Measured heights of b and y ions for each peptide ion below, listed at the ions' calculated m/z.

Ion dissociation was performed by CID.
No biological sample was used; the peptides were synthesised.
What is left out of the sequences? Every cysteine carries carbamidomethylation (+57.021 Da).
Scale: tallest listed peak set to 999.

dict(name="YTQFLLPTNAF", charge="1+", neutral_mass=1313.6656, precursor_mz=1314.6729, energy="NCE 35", masses=[540.25, 549.27, 653.33, 662.35, 766.41, 775.43, 863.47, 922.50, 964.51, 1050.56, 1078.56, 1149.59], heights=[20, 999, 70, 280, 539, 70, 50, 50, 30, 70, 120, 669], ion=["b4", "y5", "b5", "y6", "b6", "y7", "b7", "y8", "b8", "y9", "b9", "b10"])

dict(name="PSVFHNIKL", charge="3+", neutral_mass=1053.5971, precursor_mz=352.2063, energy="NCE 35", masses=[132.10, 185.09, 187.14, 260.20, 284.16, 312.70, 341.67, 373.28, 386.23, 398.21, 431.23, 435.76, 462.26, 479.28, 487.32, 568.29, 624.38, 682.33, 771.45, 795.41], heights=[146, 97, 37, 110, 500, 85, 317, 85, 256, 73, 134, 317, 280, 999, 402, 37, 49, 24, 37, 61], ion=["y1", "b2", "y3++", "y2", "b3", "y5++", "b6++", "y3", "y6++", "b7++", "b4", "y7++", "b8++", "y8++", "y4", "b5", "y5", "b6", "y6", "b7"])

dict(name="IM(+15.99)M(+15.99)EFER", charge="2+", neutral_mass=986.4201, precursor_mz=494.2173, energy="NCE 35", masses=[175.12, 261.13, 304.16, 364.16, 408.16, 437.68, 451.23, 537.20, 580.27, 684.27, 727.31, 813.32, 874.34], heights=[60, 180, 80, 20, 50, 509, 140, 60, 150, 30, 999, 60, 110], ion=["y1", "b2", "y2", "y5++", "b3", "y6++", "y3", "b4", "y4", "b5", "y5", "b6", "y6"])

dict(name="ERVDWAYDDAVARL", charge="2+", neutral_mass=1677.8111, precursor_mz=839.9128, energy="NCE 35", masses=[286.15, 359.24, 385.22, 458.31, 500.25, 529.35, 611.26, 644.37, 686.33, 696.31, 757.36, 759.40, 774.37, 775.39, 920.43, 922.46, 993.50, 1035.45, 1150.48, 1179.58, 1221.52, 1294.61, 1320.59, 1391.62, 1393.67], heights=[40, 20, 10, 20, 589, 779, 40, 709, 60, 10, 60, 90, 519, 759, 60, 130, 150, 659, 659, 999, 60, 60, 50, 30, 80], ion=["b2", "y3", "b3", "y4", "b4", "y5", "b10++", "y6", "b5", "b12++", "b6", "y7", "b13++", "y13++", "b7", "y8", "y9", "b8", "b9", "y10", "b10", "y11", "b11", "b12", "y12"])

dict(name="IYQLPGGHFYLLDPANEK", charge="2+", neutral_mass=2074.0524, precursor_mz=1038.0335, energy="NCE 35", masses=[390.20, 405.21, 461.24, 518.30, 558.29, 673.32, 779.39, 786.40, 835.93, 866.45, 899.48, 900.46, 964.98, 981.49, 1013.52, 1062.55, 1176.58, 1209.61, 1289.67, 1346.67, 1402.75, 1403.70, 1460.72, 1517.78, 1557.77, 1670.85, 1685.87, 1799.91], heights=[40, 160, 20, 50, 999, 100, 150, 60, 140, 60, 90, 70, 30, 40, 70, 70, 70, 90, 90, 50, 150, 160, 40, 809, 589, 30, 20, 10], ion=["y3", "b3", "y4", "b4", "y5", "y6", "y14++", "y7", "y15++", "b8", "y8", "b16++", "b17++", "y17++", "b9", "y9", "b10", "y10", "b11", "y11", "b12", "y12", "y13", "b13", "y14", "y15", "b15", "b16"])

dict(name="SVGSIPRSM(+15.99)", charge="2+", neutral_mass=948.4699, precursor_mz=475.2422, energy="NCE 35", masses=[187.11, 244.13, 253.09, 310.17, 331.16, 353.68, 382.19, 392.72, 409.19, 431.73, 444.25, 506.24, 541.30, 619.32, 706.36, 763.38, 784.43], heights=[130, 110, 60, 10, 60, 20, 170, 20, 110, 50, 420, 999, 20, 110, 50, 490, 20], ion=["b2", "b3", "y2", "y5++", "b4", "y6++", "y7++", "b8++", "y3", "y8++", "b5", "y4", "b6", "y5", "y6", "y7", "b8"])